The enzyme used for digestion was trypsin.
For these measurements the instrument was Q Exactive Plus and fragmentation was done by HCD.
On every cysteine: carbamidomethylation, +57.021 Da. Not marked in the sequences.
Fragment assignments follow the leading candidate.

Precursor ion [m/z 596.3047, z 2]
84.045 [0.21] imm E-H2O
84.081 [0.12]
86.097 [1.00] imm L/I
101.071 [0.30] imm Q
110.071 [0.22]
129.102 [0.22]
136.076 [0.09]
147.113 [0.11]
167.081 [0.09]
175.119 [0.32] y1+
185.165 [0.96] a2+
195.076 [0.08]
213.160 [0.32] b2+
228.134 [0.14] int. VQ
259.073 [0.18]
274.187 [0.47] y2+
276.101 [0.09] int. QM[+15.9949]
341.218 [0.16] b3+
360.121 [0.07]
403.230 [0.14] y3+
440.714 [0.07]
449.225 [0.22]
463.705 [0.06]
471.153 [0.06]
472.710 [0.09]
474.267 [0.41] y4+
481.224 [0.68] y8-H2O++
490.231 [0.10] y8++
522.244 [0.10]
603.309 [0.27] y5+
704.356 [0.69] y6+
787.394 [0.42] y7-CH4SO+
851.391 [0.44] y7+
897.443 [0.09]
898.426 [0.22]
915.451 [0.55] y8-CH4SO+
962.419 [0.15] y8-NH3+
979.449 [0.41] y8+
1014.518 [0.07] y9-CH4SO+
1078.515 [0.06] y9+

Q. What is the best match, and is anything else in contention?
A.
1. IVQM[+15.9949]TEAEVR	0.99

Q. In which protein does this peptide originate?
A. Serine/threonine-protein phosphatase PP1-beta catalytic subunit (Ppp1cb, P62141), residues 26 to 35.

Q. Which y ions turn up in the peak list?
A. y1, y2, y3, y4, y5, y6, y7, y8 and y9.

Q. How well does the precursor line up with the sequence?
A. Compared with the calculated m/z (596.3055), the error amounts to -1.4 ppm.